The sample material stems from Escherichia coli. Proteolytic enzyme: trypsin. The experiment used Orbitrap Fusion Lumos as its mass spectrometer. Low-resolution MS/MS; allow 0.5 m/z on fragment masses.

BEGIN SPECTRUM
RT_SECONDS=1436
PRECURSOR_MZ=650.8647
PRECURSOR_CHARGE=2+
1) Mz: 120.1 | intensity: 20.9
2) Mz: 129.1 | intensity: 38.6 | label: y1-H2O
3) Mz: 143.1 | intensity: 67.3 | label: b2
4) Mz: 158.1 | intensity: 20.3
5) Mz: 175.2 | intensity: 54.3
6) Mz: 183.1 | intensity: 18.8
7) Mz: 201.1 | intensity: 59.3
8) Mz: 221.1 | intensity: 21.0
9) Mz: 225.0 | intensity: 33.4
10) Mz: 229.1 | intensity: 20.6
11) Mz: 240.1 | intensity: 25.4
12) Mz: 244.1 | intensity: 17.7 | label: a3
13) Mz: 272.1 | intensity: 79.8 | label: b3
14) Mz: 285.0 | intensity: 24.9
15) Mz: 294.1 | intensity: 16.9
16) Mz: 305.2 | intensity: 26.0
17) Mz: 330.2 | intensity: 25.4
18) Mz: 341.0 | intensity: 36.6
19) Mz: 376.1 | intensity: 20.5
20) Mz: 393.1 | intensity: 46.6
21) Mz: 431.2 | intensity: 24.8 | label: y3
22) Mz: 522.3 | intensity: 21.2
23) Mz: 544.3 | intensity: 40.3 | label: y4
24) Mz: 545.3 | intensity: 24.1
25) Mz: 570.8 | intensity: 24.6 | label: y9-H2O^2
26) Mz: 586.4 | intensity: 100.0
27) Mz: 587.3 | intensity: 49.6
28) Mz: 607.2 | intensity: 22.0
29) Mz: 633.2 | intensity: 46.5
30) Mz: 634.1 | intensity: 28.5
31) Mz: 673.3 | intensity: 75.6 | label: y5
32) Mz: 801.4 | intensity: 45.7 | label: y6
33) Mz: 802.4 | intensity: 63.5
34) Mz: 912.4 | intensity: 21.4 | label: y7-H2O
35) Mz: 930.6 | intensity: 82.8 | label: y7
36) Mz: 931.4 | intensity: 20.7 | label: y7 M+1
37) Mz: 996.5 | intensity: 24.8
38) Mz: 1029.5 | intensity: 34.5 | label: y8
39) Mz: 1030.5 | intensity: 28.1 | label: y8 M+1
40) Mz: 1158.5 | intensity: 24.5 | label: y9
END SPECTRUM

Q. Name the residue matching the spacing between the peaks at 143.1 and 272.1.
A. The match is glutamate (E): gap 129.0, residue mass 129.0.

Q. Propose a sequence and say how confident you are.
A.
* AAEVEKELQRK (confident, 99%)

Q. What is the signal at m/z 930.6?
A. m/z 930.6 is assigned as y7, that is, the last 7 residues (EKELQRK), charge 1+.

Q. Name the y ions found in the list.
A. y3, y4, y5, y6, y7, y8 and y9.

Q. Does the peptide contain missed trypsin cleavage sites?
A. Uncut after K6 and R10; total 2.